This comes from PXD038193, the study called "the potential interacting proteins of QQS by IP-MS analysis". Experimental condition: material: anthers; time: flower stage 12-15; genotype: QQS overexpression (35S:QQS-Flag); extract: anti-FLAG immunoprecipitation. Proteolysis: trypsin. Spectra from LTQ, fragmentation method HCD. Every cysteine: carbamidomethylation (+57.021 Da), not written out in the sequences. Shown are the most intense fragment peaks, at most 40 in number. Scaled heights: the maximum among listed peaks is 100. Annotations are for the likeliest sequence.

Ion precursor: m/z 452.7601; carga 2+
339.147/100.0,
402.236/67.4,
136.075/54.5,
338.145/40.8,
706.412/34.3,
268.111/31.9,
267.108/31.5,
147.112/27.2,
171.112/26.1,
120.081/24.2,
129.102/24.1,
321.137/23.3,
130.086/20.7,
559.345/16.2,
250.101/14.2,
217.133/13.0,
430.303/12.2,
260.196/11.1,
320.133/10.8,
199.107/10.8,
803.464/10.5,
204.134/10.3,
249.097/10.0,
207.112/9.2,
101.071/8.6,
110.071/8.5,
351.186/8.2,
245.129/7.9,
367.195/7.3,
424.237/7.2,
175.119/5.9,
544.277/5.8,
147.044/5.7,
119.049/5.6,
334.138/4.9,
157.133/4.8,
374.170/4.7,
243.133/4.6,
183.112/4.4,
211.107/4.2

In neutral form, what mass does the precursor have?
Taking the proton mass 1.00728 off the m/z and then multiplying by 2 gives 903.506 Da.

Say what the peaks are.
147.112 (y1 +K), 260.196 (y2 +L), 430.303 (y4 +GL), 559.345 (y5 +E), 706.412 (y6 +F), 803.464 (y7 +P), 402.236 (y7^2), 199.107 (b2 +TP), 129.102 (y1-18), 130.086 (y1-17), 171.112 (a2), 334.138 (internal-FEG), 374.170 (internal-PFE), 544.277 (internal-PFEGL), 120.081 (immonium F)

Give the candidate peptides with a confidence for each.
TPFEGLLK
Probability correct: 99%
Alternatives: none

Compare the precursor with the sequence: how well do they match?
That is an error of -1.0 ppm, since the calculated m/z is 452.7606.

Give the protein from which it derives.
Phytyl ester synthase 1, chloroplastic (PES1, Q9ZVN2), residues 165 to 172.